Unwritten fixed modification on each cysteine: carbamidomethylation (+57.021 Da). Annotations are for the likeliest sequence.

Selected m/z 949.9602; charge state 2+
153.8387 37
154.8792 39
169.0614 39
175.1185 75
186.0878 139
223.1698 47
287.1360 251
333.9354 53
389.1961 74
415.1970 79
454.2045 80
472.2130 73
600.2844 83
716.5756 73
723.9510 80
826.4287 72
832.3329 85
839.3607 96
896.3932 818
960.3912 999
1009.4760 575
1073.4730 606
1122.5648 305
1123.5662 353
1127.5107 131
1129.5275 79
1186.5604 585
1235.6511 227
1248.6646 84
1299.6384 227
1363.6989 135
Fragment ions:
175.12 → y_1 +R
832.33 → y_6
960.39 → y_8 +GA
1073.47 → y_9 +L
1186.56 → y_10 +L
1299.64 → y_11 +L
186.09 → b_2 +GQ
287.14 → b_3 +T
472.21 → b_5 +GQ
600.28 → b_6 +Q
826.43 → b_8 +LL
389.20 → y_3-CH4SO
896.39 → y_8-CH4SO
1009.48 → y_9-CH4SO
1122.56 → y_10-CH4SO
1235.65 → y_11-CH4SO
1363.70 → y_12-CH4SO
169.06 → b_2-NH3
454.20 → b_5-H2O
415.20 → internal QTGQ
1123.57 → y_10-CH4SO isotope
Peptide: GQTGQQLLLGAYSEM[Oxidation]MR
Estimated probability: 0.50
Lower-ranked matches: GQTGQQLLLGAYSEMM[Oxidation]R, probability 0.50
The site of the modification is ambiguous.
From protein: succinate dehydrogenase (sdhA, A0A150WD54)
Location: 162-178
Organism: Bdellovibrio bacteriovorus
Observed mass: 1897.906 Da

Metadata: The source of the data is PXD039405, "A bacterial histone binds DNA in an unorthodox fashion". Sample conditions: organism: Bdellovibrio bacteriovorus; material: cells; extract: whole cell extract; method: Q Exactive, HCD, 120 min gradient. The digesting enzyme was trypsin. Fragment ions were generated by HCD.